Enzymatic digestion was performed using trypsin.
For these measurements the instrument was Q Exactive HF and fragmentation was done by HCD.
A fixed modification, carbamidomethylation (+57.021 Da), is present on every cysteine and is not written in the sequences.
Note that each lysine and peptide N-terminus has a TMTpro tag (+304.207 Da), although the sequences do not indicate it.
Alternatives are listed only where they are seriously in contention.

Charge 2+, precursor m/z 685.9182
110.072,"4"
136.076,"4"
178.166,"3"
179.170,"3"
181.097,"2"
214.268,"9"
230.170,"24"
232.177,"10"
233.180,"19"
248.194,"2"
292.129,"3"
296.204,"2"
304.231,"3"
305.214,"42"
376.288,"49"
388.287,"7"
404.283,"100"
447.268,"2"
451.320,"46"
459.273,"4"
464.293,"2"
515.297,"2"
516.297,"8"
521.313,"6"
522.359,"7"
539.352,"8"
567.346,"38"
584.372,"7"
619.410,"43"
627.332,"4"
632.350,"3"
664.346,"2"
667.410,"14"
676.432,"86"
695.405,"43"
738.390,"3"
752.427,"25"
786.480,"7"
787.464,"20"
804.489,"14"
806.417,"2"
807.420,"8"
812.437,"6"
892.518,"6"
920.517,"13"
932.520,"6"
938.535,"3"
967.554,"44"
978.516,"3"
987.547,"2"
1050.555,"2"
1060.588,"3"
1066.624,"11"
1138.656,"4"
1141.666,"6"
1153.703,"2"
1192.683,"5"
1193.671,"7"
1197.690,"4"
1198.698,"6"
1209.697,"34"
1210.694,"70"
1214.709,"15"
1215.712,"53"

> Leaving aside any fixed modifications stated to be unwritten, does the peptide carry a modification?
No.

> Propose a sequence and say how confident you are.
VYQGPAK
Match probability: 99%
Lower-ranked matches: nothing close

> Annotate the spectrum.
136.076: imm. Y, 292.129: int. YQ, 305.214: intact tag, 376.288: a(1), 404.283: b(1), 451.320: y(1), 522.359: y(2), 539.352: a(2), 567.346: b(2), 619.410: y(3), 667.410: a(3), 676.432: y(4), 695.405: b(3), 752.427: b(4), 787.464: y(5)-NH3, 804.489: y(5), 892.518: a(6), 920.517: b(6), 967.554: y(6)